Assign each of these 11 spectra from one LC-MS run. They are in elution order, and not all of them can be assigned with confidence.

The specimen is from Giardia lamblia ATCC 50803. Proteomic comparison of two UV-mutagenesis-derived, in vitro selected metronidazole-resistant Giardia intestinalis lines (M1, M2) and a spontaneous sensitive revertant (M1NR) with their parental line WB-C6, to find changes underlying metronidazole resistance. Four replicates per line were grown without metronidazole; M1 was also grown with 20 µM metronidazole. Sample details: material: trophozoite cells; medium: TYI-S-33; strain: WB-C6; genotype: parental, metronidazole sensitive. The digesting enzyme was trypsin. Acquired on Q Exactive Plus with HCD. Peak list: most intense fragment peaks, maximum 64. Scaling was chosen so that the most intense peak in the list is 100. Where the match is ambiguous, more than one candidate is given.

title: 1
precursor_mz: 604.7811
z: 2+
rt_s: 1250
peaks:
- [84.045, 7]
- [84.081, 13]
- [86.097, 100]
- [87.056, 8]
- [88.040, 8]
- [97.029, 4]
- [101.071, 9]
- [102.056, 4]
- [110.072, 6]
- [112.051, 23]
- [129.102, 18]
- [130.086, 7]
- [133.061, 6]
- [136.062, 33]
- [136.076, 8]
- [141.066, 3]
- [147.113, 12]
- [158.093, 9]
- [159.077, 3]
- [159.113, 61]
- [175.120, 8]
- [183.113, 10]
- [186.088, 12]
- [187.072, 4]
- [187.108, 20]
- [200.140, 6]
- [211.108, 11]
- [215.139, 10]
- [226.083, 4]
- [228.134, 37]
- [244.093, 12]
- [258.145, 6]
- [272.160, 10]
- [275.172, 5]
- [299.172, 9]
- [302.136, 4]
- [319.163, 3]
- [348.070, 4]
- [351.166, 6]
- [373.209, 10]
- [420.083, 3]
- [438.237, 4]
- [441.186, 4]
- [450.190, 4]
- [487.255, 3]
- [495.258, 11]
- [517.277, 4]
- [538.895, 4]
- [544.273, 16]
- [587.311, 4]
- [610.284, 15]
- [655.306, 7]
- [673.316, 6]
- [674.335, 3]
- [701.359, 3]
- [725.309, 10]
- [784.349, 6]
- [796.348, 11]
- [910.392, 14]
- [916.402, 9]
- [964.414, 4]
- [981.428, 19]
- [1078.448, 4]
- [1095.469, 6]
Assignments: y1 +K 147.113; y2 +Q 275.172; y3 +Y 438.237; y4 +G 495.258; y5 +N[Deamidated] 610.284; y6 +D 725.309; y7 +A 796.348; y8 +N 910.392; y9 +A 981.428; y10 +N 1095.469; b2 +IN 228.134; b3 +A 299.172; y1-H2O 129.102; y1-NH3 130.086; y2-NH3 258.145; y10-NH3 1078.448; b2-NH3 211.108; a2 200.140; int NA-CO 158.093; int AD-CO 159.077; int NA 186.088; int AD 187.072; immonium Q-NH3 84.045; immonium K-NH3 84.081; immonium L/I 86.097; immonium N 87.056; immonium D 88.040; immonium Q 101.071; immonium Y 136.076
Leading candidate: INANADN[Deamidated]GYQK
Estimated probability: 99%
Other contenders: none
Elemental formula: C50H77N15O20 | Error: +0.6 ppm | Source protein: Uncharacterized protein (GL50803_004239, A8BVK6) | Residues: 27-37

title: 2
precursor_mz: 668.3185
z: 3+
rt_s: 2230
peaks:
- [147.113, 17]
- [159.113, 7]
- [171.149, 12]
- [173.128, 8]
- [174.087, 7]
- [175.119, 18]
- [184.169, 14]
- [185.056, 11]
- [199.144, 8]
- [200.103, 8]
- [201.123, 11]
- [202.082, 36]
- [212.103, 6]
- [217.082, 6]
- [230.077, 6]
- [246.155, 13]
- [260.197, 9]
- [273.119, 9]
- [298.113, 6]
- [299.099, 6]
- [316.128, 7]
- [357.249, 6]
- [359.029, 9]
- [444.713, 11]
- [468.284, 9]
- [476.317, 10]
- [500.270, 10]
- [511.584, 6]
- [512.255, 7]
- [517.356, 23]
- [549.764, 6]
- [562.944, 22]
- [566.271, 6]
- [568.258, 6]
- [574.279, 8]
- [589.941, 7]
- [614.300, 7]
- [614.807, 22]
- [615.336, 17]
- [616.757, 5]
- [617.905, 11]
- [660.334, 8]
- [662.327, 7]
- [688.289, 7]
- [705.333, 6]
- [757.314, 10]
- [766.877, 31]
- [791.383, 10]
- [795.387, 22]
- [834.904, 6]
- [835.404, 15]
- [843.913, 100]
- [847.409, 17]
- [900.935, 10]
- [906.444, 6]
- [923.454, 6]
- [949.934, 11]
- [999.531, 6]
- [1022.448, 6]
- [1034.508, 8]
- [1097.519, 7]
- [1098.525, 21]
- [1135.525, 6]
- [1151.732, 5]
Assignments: y1 +R 175.119; y8 999.531; y8++ 500.270; y13++ 766.877; y14++ +G 795.387; y15++ +P 843.913; y15+++ 562.944; y16++ +N 900.935; b2 +NS 202.082; b3 +N 316.128; y15-H2O++ 834.904; y15-NH3++ 835.404; b2-NH3 185.056; b3-H2O 298.113; b3-NH3 299.099; a2 174.087; int GPG 212.103
Leading candidate: NSNPGPGTYDQNESPIRR selected as M+1
Estimated probability: 90%
Other contenders: none
Elemental formula: C82H128N28O31 | Source protein: SHIPPO repeat domain-containing protein (GL50803_0091354, A8B9W3) | Residues: 282-299

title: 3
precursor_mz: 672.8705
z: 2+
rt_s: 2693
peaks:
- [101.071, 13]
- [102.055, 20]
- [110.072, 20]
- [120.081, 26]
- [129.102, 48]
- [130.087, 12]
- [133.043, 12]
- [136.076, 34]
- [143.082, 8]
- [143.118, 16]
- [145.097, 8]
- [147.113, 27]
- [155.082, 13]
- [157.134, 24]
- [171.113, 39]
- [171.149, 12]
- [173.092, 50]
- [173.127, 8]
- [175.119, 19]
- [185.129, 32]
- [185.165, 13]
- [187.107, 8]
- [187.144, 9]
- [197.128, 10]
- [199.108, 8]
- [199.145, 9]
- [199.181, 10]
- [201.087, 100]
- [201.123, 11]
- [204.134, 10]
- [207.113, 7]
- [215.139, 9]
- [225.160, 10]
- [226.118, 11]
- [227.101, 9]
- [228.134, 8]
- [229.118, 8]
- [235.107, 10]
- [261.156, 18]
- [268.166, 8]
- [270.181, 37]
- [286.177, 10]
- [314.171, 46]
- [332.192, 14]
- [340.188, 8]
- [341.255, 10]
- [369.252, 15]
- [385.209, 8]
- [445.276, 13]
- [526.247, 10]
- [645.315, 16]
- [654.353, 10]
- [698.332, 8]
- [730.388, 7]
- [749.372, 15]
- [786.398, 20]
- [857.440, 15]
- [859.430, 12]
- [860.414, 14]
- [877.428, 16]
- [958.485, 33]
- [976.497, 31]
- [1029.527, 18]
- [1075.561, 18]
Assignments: y1 +K 147.113; y6 749.372; y7 +Q 877.428; y8 +V 976.497; y9 +V 1075.561; b2 +VA 171.113; b3 +V 270.181; b4 +V 369.252; y1-H2O 129.102; y1-NH3 130.087; y5-NH3 645.315; y8-H2O 958.485; a2 143.118; a4 341.255; immonium Q 101.071; immonium E 102.055
Leading candidate: VAVVVQSSEIE[Carbamidomethyl]K
Estimated probability: 40%
Other contenders: VAVVVQSSE[Carbamidomethyl]IEK (35%)
The doubt is over which residue is modified.

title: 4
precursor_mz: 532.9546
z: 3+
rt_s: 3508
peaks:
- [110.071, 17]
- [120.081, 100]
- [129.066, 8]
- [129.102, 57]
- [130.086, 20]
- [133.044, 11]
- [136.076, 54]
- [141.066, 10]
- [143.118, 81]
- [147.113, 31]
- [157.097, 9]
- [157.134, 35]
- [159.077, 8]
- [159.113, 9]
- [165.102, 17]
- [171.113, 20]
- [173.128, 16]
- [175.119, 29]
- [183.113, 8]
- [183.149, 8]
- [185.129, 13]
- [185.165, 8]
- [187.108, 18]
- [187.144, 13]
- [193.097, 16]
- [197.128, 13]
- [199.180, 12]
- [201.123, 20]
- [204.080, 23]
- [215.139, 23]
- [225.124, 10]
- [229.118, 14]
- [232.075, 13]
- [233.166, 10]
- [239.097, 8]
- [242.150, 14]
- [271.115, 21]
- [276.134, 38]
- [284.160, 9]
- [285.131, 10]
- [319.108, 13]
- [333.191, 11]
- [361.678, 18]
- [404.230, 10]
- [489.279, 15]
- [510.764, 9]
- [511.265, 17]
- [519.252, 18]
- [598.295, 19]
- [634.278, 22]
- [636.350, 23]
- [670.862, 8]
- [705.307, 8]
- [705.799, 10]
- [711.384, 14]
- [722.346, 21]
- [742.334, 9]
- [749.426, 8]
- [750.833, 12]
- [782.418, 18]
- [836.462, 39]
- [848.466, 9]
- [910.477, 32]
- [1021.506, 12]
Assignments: y1 +K 147.113; y5 598.295; y6 +I 711.384; y7 +A 782.418; y9 +GA 910.477; b2 +GI 171.113; y1-H2O 129.102; y1-NH3 130.086; y2-NH3 201.123; y10-NH3 1021.506; y10-H2O++ 510.764; a2 143.118; immonium H 110.071; immonium F 120.081
Leading candidate: GIFQIQGAAINEHAK
Estimated probability: 90%
Other contenders: none
Elemental formula: C71H113N21O21 | Error: -0.0 ppm | Source protein: malate dehydrogenase (GL50803_003331, E2RU65) | Residues: 108-122

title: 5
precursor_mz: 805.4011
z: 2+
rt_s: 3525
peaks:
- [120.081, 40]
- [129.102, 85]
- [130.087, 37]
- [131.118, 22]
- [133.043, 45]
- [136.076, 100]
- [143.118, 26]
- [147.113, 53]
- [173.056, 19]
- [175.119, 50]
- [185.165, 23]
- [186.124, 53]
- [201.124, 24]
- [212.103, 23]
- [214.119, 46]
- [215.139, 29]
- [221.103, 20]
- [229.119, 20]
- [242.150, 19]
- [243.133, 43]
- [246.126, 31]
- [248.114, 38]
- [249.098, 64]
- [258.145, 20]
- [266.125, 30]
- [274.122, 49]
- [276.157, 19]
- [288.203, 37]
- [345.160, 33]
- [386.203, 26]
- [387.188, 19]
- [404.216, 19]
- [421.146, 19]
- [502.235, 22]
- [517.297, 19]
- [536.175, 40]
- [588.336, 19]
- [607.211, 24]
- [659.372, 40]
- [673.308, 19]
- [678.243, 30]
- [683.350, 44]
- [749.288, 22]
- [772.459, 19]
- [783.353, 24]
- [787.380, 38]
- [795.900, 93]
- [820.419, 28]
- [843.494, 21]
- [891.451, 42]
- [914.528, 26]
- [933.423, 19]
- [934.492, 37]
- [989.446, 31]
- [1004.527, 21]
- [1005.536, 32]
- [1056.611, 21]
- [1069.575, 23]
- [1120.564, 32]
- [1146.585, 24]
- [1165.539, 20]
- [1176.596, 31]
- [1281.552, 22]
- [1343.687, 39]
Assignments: y1 +K 147.113; y2 +E 276.157; y3 +Q 404.216; y4 +L 517.297; y5 +A 588.336; y6 +A 659.372; y7 +I 772.459; y8 +A 843.494; y9 +A 914.528; y11 +AA 1056.611; y14 +GDD 1343.687; b2 +QH 266.125; y1-H2O 129.102; y1-NH3 130.087; y2-H2O 258.145; y3-H2O 386.203; y3-NH3 387.188; b2-H2O 248.114; b2-NH3 249.098; b4-NH3 421.146; b5-NH3 536.175; b6-NH3 607.211; b7-NH3 678.243; b8-NH3 749.288; b11-H2O++ 502.235; parent-H2O++ 795.900; int AAA 214.119
Leading candidate: QHGDDAAAAIAALQEK selected as M+1
Estimated probability: 99%
Other contenders: none
Elemental formula: C67H109N21O25 | Source protein: Prefoldin subunit 3 (GL50803_007030, A8BCS0) | Residues: 41-56

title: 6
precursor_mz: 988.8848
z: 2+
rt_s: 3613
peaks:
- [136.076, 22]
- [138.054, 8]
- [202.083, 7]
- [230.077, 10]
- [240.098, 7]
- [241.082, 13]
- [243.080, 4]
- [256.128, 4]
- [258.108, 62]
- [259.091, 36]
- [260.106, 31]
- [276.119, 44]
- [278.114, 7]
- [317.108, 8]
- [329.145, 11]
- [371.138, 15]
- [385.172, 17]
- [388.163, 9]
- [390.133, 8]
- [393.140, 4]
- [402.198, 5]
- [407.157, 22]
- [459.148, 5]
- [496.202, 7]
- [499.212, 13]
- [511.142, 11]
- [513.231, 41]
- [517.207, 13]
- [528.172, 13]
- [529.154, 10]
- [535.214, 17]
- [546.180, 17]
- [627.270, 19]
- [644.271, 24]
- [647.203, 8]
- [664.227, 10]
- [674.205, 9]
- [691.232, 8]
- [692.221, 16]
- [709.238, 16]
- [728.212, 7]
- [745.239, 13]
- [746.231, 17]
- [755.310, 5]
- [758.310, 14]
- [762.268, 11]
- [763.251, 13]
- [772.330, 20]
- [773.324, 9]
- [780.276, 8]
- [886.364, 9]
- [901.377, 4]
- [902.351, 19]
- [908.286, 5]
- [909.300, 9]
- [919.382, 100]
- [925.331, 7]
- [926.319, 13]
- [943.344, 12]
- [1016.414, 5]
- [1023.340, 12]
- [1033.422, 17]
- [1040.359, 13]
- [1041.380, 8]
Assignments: y2 +QE 276.119; y3 +M 407.157; y4 +Q 535.214; y8 919.382; y9 +N 1033.422; b2 +SN 202.083; b3 +D 317.108; b5 +ND 546.180; b6 +Y 709.238; b7 +A 780.276; b8 +Y 943.344; y2-H2O 258.108; y2-NH3 259.091; y3-NH3 390.133; y4-H2O 517.207; y8-H2O 901.377; y8-NH3 902.351; y9-NH3 1016.414; b5-H2O 528.172; b5-NH3 529.154; b6-H2O 691.232; b6-NH3 692.221; b7-H2O 762.268; b7-NH3 763.251; b8-H2O 925.331; b8-NH3 926.319; b9-NH3 1040.359; int ND 230.077; int PSA 256.128; int QM 260.106; int YN 278.114; int AEQ 329.145; int PSAE 385.172; int QMQ 388.163; int NDY 393.140; int NDND 459.148; int PSAEQ 513.231; int PSAEQM 644.271; immonium Y 136.076
Leading candidate: SNDNDYAYNPSAEQMQE selected as M+1
Estimated probability: 99%
Other contenders: none
Elemental formula: C80H114N22O35S | Source protein: RNA binding protein (GL50803_0011186, A8B7N0) | Residues: 257-273

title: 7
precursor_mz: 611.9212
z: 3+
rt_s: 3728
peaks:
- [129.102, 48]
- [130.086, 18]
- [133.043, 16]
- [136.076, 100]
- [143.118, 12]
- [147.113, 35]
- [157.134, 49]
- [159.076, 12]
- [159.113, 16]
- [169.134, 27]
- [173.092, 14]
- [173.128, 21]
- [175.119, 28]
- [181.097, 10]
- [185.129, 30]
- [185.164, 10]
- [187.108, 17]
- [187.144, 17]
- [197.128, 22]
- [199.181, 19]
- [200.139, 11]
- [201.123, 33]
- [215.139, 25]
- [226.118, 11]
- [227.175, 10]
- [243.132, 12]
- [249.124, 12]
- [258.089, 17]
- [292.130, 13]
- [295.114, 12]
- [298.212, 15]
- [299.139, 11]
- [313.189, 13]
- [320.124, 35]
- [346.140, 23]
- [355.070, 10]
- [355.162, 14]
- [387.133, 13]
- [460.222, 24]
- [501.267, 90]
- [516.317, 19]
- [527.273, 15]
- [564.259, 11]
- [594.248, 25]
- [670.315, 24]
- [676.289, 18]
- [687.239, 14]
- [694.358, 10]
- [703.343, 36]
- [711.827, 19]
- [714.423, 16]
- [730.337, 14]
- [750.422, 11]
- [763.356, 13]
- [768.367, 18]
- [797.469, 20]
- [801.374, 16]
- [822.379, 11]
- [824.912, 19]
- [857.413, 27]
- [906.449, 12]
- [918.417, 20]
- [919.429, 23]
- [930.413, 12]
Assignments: y1 +K 147.113; y5 501.267; y7 +ND 730.337; y8 +A 801.374; y9 +E 930.413; y11++ +PC[Carbamidomethyl] 594.248; b3 +DGF 320.124; y1-H2O 129.102; y1-NH3 130.086; a3 292.130; int PGA 226.118; int PGAE 355.162; int PC[Carbamidomethyl]E 387.133; int PC[Carbamidomethyl]EAND 687.239; immonium C(cam) 133.043; immonium Y 136.076
Leading candidate: DGFYYPC[Carbamidomethyl]EANDPGAEK selected as M+1
Estimated probability: 90%
Other contenders: none
Elemental formula: C80H109N19O29S | Source protein: Vacuolar protein sorting 4b (GL50803_0016795, A0A644FA59) | Residues: 356-371

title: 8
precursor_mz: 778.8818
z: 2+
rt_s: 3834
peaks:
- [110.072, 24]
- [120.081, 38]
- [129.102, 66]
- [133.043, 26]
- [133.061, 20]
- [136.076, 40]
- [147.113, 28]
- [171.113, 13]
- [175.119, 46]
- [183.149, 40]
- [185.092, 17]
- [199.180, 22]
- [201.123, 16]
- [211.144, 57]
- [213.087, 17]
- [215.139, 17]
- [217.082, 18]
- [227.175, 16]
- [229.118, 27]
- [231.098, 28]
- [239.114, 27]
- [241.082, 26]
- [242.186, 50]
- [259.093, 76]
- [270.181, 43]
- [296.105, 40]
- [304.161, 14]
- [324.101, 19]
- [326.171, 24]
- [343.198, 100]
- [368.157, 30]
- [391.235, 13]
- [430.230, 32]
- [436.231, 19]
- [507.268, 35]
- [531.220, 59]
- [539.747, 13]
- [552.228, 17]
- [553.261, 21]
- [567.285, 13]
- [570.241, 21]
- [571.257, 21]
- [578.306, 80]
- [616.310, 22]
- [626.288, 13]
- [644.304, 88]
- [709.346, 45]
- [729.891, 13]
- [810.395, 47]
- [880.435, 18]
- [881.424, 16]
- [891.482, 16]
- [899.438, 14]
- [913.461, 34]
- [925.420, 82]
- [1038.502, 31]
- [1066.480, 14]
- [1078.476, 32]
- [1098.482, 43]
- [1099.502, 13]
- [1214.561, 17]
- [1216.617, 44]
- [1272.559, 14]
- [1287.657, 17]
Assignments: y1 +N 133.061; y3 +PL 343.198; y4 +S 430.230; y9 913.461; b2 +TH 239.114; b3 +E 368.157; b4 +Y 531.220; b5 +I 644.304; b11 1214.561; y2-NH3 229.118; y3-NH3 326.171; b5-H2O 626.288; b8-H2O 881.424; a5 616.310; immonium H 110.072; immonium Y 136.076
Leading candidate: THEYIPGTVESPLN
Estimated probability: 99%
Other contenders: none
Elemental formula: C69H105N17O24 | Error: -1.8 ppm | Source protein: Ankyrin repeat protein 1 (GL50803_0011164, A8B821) | Residues: 384-397 | Peptide ends: one end was not made by the enzyme

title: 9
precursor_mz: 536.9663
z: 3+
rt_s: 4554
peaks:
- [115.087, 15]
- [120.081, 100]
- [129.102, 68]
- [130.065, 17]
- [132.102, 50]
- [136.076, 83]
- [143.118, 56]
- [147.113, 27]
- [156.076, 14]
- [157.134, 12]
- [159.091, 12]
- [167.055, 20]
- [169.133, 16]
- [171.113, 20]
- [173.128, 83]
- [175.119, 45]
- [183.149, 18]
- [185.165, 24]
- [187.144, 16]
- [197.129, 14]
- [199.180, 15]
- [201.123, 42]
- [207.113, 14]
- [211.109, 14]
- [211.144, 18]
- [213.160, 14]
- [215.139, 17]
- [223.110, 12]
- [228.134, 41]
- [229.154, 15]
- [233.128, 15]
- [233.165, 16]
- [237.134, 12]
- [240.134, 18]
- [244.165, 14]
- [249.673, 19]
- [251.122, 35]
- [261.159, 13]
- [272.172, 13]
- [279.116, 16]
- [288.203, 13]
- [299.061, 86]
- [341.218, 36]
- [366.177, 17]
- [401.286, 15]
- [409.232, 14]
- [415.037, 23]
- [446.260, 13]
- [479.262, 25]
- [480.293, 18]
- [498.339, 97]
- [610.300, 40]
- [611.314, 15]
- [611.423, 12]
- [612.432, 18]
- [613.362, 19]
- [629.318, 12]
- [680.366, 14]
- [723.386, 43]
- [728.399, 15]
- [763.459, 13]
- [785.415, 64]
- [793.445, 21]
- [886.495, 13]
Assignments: y1 +R 175.119; y2 +L 288.203; y3 +I 401.286; y4 +P 498.339; y4++ 249.673; y5 +D 613.362; y6 +D 728.399; y7 +G 785.415; b2 +VH 237.134; b3 +E 366.177; b4 +L 479.262; b4++ 240.134; b5 +M 610.300; b6 +L 723.386
Leading candidate: VHELMLVGDDPILR selected as M+2
Estimated probability: 90%
Other contenders: none
Elemental formula: C71H119N19O21S | Source protein: non-specific serine/threonine protein kinase (GL50803_0021366, A8BGC2) | Residues: 553-566

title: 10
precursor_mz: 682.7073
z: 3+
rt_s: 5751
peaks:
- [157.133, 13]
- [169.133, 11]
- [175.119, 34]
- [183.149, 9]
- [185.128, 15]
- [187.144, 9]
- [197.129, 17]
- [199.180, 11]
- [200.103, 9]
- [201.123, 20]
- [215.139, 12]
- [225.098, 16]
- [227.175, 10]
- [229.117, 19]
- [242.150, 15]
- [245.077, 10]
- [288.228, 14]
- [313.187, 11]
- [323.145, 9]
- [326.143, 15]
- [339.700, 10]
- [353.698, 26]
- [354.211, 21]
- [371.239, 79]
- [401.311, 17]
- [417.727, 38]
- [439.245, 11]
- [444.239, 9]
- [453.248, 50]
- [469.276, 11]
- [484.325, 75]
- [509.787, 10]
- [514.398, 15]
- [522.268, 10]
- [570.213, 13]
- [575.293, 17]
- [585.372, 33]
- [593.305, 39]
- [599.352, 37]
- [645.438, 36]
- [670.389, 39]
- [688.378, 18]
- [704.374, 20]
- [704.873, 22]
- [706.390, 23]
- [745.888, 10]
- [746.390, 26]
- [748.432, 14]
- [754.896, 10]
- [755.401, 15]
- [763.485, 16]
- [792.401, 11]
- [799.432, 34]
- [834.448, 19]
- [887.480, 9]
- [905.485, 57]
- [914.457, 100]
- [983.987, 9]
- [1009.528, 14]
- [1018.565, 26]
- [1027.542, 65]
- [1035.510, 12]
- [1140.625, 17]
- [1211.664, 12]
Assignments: y1 +R 175.119; y3 +PV 371.239; y4 +I 484.325; y5 +D 599.352; y6 +A 670.389; y7 +E 799.432; y8 +D 914.457; y9 +L 1027.542; y10 +L 1140.625; y11 +A 1211.664; b2 +SH 225.098; b3 +T 326.143; b5 +PV 522.268; b6 +A 593.305; b7 +I 706.390; b7++ 353.698; b8 +Q 834.448; b8++ 417.727; b9 +A 905.485; b9++ 453.248; b10 +L 1018.565; b10++ 509.787; y3-NH3 354.211; y9-H2O 1009.528; b6-H2O 575.293; b7-H2O 688.378; b9-H2O 887.480; b9-H2O++ 444.239; int AI-CO 157.133; int PV-CO 169.133; int AI 185.128; int PV 197.129; int LL-CO 199.180; int QA 200.103; int LD-CO 201.123; int LL 227.175; int LD 229.117; int IQ 242.150; int DE 245.077; int AIQ 313.187
Leading candidate: SHTPVAIQALLDEADIPVR selected as M+1
Estimated probability: 99%
Other contenders: none
Elemental formula: C90H149N25O29 | Source protein: Uncharacterized protein (GL50803_006535, A8BE08) | Residues: 85-103

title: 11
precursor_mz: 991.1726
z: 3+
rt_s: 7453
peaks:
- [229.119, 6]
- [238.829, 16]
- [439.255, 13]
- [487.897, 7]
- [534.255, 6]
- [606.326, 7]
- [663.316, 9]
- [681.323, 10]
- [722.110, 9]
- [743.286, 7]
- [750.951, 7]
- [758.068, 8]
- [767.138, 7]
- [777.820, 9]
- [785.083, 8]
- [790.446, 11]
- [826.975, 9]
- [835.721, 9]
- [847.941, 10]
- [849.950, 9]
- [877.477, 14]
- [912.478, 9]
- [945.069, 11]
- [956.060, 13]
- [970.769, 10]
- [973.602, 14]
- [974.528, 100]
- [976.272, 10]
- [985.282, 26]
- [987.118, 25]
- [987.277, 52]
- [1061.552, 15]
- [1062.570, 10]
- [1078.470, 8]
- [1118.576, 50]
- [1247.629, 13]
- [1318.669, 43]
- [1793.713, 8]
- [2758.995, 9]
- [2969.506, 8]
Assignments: y6 790.446; y7 +S 877.477; y8 +P 974.528; y9 +S 1061.552; y10 +G 1118.576; y11 +E 1247.629; y12 +A 1318.669; b6-H2O 681.323; int LD 229.119; int PLLD 439.255
Leading candidate: FYTSSILPLLDSDSIAEGSPSPYELLR selected as M+1
Estimated probability: 90%
Other contenders: none
Elemental formula: C135H208N30O45 | Source protein: valine--tRNA ligase (GL50803_0035428, E2RU00) | Residues: 316-342